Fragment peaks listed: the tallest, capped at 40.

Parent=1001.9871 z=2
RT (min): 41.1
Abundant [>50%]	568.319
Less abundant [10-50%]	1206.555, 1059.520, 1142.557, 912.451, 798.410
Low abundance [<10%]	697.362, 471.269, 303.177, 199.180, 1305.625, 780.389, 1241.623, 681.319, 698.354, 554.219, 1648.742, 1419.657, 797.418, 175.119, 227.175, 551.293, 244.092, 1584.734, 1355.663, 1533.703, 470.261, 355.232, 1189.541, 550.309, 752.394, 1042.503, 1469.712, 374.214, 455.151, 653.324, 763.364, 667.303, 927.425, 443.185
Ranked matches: {"LLQDNNVM(+15.99)FNTEPPAGAR": "99%"}
Modified residues: oxidation on M8
Chemical formula: C85H135N25O29S
Theoretical neutral mass: 2001.9578 Da
Protein: E3 ubiquitin-protein ligase RNF31 (RNF31, Q96EP0)
Location: 945-962
Taxon: Homo sapiens
Observed mass: 2001.960 Da
Order taken from the database: G16-A17
Fragment matches:
- 175.119: y1
- 303.177: y3
- 374.214: y4
- 471.269: y5
- 568.319: y6
- 697.362: y7
- 798.410: y8
- 912.451: y9
- 1059.520: y10
- 1206.555: y11
- 1305.625: y12
- 1419.657: y13
- 1533.703: y14
- 1648.742: y15
- 227.175: b2
- 355.232: b3
- 470.261: b4
- 797.418: b7
- 551.293: y6-17
- 1042.503: y10-17
- 1142.557: y11-64
- 1241.623: y12-64
- 1355.663: y13-64
- 1469.712: y14-64
- 1584.734: y15-64
- 681.319: b6-17
- 780.389: b7-17
- 927.425: b8-17
- 199.180: a2
- 244.092: internal QD
- 443.185: internal DNNV

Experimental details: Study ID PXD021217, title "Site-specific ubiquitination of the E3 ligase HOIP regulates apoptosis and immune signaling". Taxonomy: Homo sapiens. Sample conditions: strain: HEK293T; material: cells; extract: GST-linear TUBE pulldown, in-gel tryptic digest. Enzyme used for proteolysis: trypsin. Spectra were recorded on Q Exactive using HCD fragmentation.